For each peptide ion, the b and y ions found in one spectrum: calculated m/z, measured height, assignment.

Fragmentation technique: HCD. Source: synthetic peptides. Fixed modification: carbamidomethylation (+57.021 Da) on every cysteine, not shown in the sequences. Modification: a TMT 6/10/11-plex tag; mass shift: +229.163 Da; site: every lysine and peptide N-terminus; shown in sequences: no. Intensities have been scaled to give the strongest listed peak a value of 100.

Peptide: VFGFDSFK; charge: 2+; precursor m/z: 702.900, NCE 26
329.239: 78 (b_1)
376.276: 19 (y_1)
476.307: 29 (b_2)
523.344: 7 (y_2)
533.328: 10 (b_3)
538.784: 2 (y_7^2)
610.376: 100 (y_3)
680.397: 15 (b_4)
725.403: 17 (y_4)
795.424: 86 (b_5)
872.472: 8 (y_5)
882.456: 7 (b_6)
929.493: 28 (y_6)
1029.524: 8 (b_7)
1076.561: 62 (y_7)

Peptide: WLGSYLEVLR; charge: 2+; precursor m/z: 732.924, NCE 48
175.119: 100 (y_1)
288.203: 13 (y_2)
387.271: 26 (y_3)
416.250: 49 (b_1)
516.314: 4 (y_4)
529.334: 24 (b_2)
586.355: 15 (b_3)
629.398: 5 (y_5)
673.387: 38 (b_4)
792.461: 2 (y_6)
836.450: 27 (b_5)
879.493: 2 (y_7)
936.515: 7 (y_8)
949.534: 9 (b_6)
1049.599: 6 (y_9)
1078.577: 6 (b_7)

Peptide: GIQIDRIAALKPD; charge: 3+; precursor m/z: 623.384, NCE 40
231.098: 82 (y_2)
287.192: 20 (b_1)
400.276: 39 (b_2)
456.777: 69 (b_6^2)
528.334: 87 (b_3)
548.837: 14 (b_8^2)
556.853: 100 (y_8^2)
584.356: 28 (b_9^2)
588.355: 30 (y_3)
640.898: 18 (b_10^2)
641.418: 51 (b_4)
670.909: 7 (y_10^2)
701.440: 25 (y_4)
734.938: 9 (y_11^2)
756.445: 79 (b_5)
772.477: 33 (y_5)
791.480: 7 (y_12^2)
843.514: 35 (y_6)
956.598: 22 (y_7)
1167.705: 6 (b_9)
1280.789: 18 (b_10)

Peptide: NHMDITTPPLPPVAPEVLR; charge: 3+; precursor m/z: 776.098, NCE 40
175.119: 26 (y_1)
241.140: 8 (b_2^2)
288.203: 4 (y_2)
306.660: 5 (b_3^2)
307.187: 3 (y_5^2)
344.213: 27 (b_1)
364.173: 100 (b_4^2)
387.271: 12 (y_3)
420.715: 10 (b_5^2)
440.766: 13 (y_8^2)
471.239: 2 (b_6^2)
481.272: 51 (b_2)
489.293: 30 (y_9^2)
516.314: 4 (y_4)
612.313: 20 (b_3)
613.367: 30 (y_5)
642.887: 5 (y_12^2)
684.404: 33 (y_6)
693.411: 1 (y_13^2)
727.339: 90 (b_4)
783.472: 17 (y_7)
840.424: 17 (b_5)
880.525: 51 (y_8)
941.471: 9 (b_6)
970.511: 1 (b_16^2)
977.578: 76 (y_9)
1042.519: 5 (b_7)
1090.662: 7 (y_10)
1187.715: 16 (y_11)
1284.767: 10 (y_12)

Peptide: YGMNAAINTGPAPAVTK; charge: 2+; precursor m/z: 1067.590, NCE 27
376.276: 60 (y_1)
393.234: 32 (b_1)
450.255: 13 (b_2)
477.323: 74 (y_2)
576.392: 31 (y_3)
581.295: 22 (b_3)
647.429: 3 (y_4)
695.338: 31 (b_4)
744.482: 100 (y_5)
766.376: 40 (b_5)
815.519: 4 (y_6)
837.413: 60 (b_6)
912.572: 37 (y_7)
950.497: 66 (b_7)
969.593: 55 (y_8)
1064.540: 32 (b_8)
1070.641: 26 (y_9)
1165.587: 28 (b_9)
1184.684: 46 (y_10)
1222.609: 21 (b_10)
1297.768: 16 (y_11)
1368.805: 10 (y_12)
1390.699: 19 (b_12)
1439.842: 4 (y_13)
1553.885: 4 (y_14)
1558.789: 5 (b_14)
1657.857: 3 (b_15)

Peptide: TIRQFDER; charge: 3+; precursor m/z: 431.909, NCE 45
175.119: 75 (y_1)
300.705: 15 (b_3^2)
304.162: 100 (y_2)
331.218: 50 (b_1)
364.734: 4 (b_4^2)
419.188: 8 (y_3)
438.269: 2 (b_5^2)
444.302: 16 (b_2)
495.782: 5 (b_6^2)
566.257: 5 (y_4)
600.403: 5 (b_3)
694.315: 5 (y_5)

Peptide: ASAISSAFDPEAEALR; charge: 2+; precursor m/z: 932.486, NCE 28
175.119: 9 (y_1)
288.203: 1 (y_2)
301.207: 10 (b_1)
359.240: 8 (y_3)
388.239: 6 (b_2)
459.276: 15 (b_3)
559.320: 10 (y_5)
572.361: 18 (b_4)
659.393: 7 (b_5)
746.425: 5 (b_6)
785.415: 100 (y_7)
817.462: 6 (b_7)
964.530: 4 (b_8)
1047.510: 3 (y_9)
1079.557: 52 (b_9)
1118.548: 1 (y_10)
1205.580: 4 (y_11)
1292.612: 5 (y_12)
1305.652: 1 (b_11)
1563.765: 1 (y_15)

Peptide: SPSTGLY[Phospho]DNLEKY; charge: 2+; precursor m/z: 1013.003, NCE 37
317.202: 100 (b_1)
414.255: 7 (b_2)
501.287: 16 (b_3)
539.339: 51 (y_2)
602.335: 21 (b_4)
659.356: 13 (b_5)
668.382: 26 (y_3)
772.440: 12 (b_6)
781.466: 10 (y_4)
854.905: 9 (y_12^2)
895.509: 40 (y_5)
922.466: 11 (b_12^2)
1010.536: 15 (y_6)
1130.497: 16 (b_8)
1244.540: 10 (b_9)
1423.671: 7 (y_9)

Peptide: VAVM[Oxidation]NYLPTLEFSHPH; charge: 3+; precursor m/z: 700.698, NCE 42
156.077: 21 (y_1)
253.130: 36 (y_2)
329.239: 19 (b_1)
390.188: 5 (y_3)
400.276: 46 (b_2)
477.220: 5 (y_4)
499.344: 100 (b_3)
532.762: 1 (y_9^2)
589.304: 1 (y_10^2)
624.289: 5 (y_5)
646.380: 38 (b_4)
753.331: 3 (y_6)
760.422: 49 (b_5)
866.416: 3 (y_7)
923.486: 8 (b_6)
924.482: 4 (b_14^2)
967.463: 3 (y_8)
1036.570: 1 (b_7)
1064.516: 6 (y_9)

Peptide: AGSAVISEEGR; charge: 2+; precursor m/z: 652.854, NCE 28
175.119: 21 (y_1)
232.140: 100 (y_2)
301.207: 33 (b_1)
358.229: 13 (b_2)
361.183: 64 (y_3)
445.261: 11 (b_3)
516.298: 18 (b_4)
615.366: 49 (b_5)
690.342: 14 (y_6)
728.450: 47 (b_6)
789.410: 16 (y_7)
815.482: 17 (b_7)
944.525: 51 (b_8)
1004.501: 38 (y_10)
1073.568: 84 (b_9)
1130.589: 16 (b_10)

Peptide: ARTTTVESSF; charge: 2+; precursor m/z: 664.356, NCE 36
166.086: 43 (y_1)
253.118: 36 (y_2)
301.207: 2 (b_1)
340.150: 4 (y_3)
380.729: 13 (b_5^2)
430.264: 15 (b_6^2)
457.308: 3 (b_2)
469.193: 1 (y_4)
494.785: 100 (b_7^2)
538.301: 48 (b_8^2)
581.817: 31 (b_9^2)
659.404: 2 (b_4)
760.451: 13 (b_5)
859.520: 15 (b_6)
988.562: 39 (b_7)
1027.505: 2 (y_9)
1075.594: 13 (b_8)
1162.627: 5 (b_9)